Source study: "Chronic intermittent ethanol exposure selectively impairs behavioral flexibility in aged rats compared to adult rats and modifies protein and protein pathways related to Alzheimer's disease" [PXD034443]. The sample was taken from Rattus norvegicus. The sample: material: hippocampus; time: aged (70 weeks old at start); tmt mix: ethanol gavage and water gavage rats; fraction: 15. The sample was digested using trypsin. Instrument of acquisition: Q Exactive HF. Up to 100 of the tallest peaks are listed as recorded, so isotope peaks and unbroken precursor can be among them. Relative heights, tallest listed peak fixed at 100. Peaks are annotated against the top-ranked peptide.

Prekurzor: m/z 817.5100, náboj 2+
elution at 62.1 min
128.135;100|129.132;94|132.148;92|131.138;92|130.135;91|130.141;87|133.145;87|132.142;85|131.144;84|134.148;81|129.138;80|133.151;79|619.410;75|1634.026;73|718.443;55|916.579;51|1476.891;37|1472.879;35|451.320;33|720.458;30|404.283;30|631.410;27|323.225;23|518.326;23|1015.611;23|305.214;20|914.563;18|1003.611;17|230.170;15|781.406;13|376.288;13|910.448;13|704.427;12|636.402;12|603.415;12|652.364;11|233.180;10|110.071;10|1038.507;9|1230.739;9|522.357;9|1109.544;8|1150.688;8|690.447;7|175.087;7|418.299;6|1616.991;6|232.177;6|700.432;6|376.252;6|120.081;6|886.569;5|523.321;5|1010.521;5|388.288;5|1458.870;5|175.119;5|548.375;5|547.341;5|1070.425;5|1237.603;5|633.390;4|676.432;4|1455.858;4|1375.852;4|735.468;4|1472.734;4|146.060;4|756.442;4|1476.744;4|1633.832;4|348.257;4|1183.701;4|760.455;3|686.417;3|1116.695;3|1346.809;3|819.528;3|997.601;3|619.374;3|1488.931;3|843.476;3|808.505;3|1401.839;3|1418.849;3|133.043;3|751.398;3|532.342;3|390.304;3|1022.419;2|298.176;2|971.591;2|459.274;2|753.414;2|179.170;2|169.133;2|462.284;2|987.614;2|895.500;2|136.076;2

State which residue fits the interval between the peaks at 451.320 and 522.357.
The gap amounts to 71.037; the matching residue is alanine (A) at residue mass 71.037.

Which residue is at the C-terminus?
Lysine, i.e. K.

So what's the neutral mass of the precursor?
That works out to 1633.005 Da: (m/z − 1.00728) × 2.

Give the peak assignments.
451.32 is y1; 522.36 is y2; 619.41 is y3; 720.46 is y4; 819.53 is y5; 916.58 is y6; 1003.61 is y7; 1116.70 is y8; 1230.74 is y9; 404.28 is b1; 518.33 is b2; 631.41 is b3; 718.44 is b4; 914.56 is b6; 1015.61 is b7; 1183.70 is b9; 700.43 is b4-H2O; 997.60 is b7-H2O; 376.29 is a1; 603.42 is a3; 690.45 is a4; 886.57 is a6; 987.61 is a7; 808.51 is precursor-H2O²⁺; 298.18 is internal LSP; 305.21 is tag ion; 128.14 is reporter; 129.13 is reporter; 129.14 is reporter; 130.14 is reporter; 130.14 is reporter; 131.14 is reporter; 131.14 is reporter; 132.14 is reporter; 132.15 is reporter; 133.15 is reporter; 133.15 is reporter; 134.15 is reporter

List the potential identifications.
  (+304.21)-VNLSPVTPAK(+304.21)	near certain, 99%

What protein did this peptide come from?
Capping protein inhibiting regulator of actin dynamics (Cracd, A0ABK0LCY4), residues 667 to 676; number of other genes with the same peptide: 1.

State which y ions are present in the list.
y1, y2, y3, y4, y5, y6, y7, y8 and y9.

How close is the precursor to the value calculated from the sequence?
m/z calculated: 817.5103. Resulting error: -0.3 ppm.

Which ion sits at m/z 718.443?
What appears at m/z 718.443 is b4, namely the first 4 residues (VNLS), charge 1+.